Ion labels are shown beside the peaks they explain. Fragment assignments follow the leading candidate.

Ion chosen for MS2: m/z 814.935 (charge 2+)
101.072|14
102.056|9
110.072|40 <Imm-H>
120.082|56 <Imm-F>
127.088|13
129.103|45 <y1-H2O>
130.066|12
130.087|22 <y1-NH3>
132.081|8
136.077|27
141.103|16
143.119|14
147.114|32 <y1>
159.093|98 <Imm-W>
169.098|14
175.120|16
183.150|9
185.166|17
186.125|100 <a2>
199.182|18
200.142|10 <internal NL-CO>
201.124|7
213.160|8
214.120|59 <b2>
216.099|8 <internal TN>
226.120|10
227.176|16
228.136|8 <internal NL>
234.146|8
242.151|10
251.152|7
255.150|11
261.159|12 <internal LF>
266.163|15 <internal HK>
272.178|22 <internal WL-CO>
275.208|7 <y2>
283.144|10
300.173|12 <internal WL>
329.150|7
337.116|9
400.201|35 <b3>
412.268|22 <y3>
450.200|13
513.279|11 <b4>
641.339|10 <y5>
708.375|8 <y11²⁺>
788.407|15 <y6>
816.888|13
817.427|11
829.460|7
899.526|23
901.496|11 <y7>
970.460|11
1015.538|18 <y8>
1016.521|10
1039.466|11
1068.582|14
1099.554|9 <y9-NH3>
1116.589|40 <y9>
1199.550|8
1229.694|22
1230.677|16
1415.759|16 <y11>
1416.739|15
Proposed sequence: NVWLTNLFNDHKK [confident]
Mods: none
Theoretical neutral mass: 1627.8471 Da

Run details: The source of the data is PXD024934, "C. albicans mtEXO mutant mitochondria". The sample originates from Candida albicans. Experimental condition: material: isolated mitochondria; extract: FASP trypsin digest. The proteins underwent trypsin digestion. The instrument in this experiment was LTQ Orbitrap Elite; ions were fragmented by HCD.